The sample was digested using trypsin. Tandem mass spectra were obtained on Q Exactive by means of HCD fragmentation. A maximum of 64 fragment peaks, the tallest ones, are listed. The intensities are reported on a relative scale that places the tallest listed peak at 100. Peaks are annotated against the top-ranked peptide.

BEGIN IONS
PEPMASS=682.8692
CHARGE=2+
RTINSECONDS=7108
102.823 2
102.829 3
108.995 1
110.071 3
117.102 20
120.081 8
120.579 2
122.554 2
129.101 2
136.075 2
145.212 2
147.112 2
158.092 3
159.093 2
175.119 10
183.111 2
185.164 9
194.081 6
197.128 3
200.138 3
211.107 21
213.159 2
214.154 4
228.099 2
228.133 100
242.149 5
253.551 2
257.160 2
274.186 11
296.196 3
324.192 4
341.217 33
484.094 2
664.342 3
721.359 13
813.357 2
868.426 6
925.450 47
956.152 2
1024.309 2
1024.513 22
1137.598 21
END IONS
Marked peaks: 228.13 (b2); 925.45 (y8); 341.22 (b3); 1024.51 (y9); 211.11 (b2-NH3); 1137.60 (y10); 721.36 (y6); 274.19 (y2); 175.12 (y1); 185.16 (LV-CO internal); 120.08 (imm. F); 868.43 (y7); 242.15 (QL internal); 324.19 (b3-NH3); 214.15 (QL-CO internal); 200.14 (a2); 158.09 (y1-NH3); 664.34 (y5); 213.16 (LV internal); 257.16 (y2-NH3)
Assignment: VQLVGFGNFEVR
Est. probability: 99%
Calculated monoisotopic mass: 1363.7248 Da
Bond coverage: 8 of 11